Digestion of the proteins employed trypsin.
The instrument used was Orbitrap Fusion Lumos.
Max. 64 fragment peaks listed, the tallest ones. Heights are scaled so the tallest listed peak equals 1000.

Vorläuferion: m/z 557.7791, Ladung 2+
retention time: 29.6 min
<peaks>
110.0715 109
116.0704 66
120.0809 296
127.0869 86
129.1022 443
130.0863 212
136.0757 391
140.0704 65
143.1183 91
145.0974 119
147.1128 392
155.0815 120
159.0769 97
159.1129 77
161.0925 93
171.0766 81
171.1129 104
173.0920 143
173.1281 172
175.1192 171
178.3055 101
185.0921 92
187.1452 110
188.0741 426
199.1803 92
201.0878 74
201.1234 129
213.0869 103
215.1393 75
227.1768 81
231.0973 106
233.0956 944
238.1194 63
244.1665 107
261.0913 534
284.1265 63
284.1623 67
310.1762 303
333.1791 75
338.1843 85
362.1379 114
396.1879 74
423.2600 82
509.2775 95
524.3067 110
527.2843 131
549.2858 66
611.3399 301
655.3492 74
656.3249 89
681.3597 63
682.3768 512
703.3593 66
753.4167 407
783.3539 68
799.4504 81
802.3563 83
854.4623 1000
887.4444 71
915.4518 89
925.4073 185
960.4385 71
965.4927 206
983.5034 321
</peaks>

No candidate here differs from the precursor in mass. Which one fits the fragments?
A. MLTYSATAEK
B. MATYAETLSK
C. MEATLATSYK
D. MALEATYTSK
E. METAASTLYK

Pick E, METAASTLYK. Number of matched b and y ions: 2 for A, 2 for B, 6 for C, 2 for D and 11 for E.

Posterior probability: 0.99
Peaks accounted for:
129.1022 → y(1)-H2O+
130.0863 → y(1)-NH3+
136.0757 → Imm-Y
145.0974 → TA-CO internal
147.1128 → y(1)+
155.0815 → TA-H2O internal
159.0769 → AS internal
173.0920 → TA internal
187.1452 → TL-CO internal
213.0869 → ET-H2O internal
215.1393 → TL internal
231.0973 → ET internal
233.0956 → a(2)+
261.0913 → b(2)+
310.1762 → y(2)+
333.1791 → y(6)-NH3++
362.1379 → b(3)+
423.2600 → y(3)+
524.3067 → y(4)+
611.3399 → y(5)+
682.3768 → y(6)+
753.4167 → y(7)+
854.4623 → y(8)+
965.4927 → y(9)-H2O+
983.5034 → y(9)+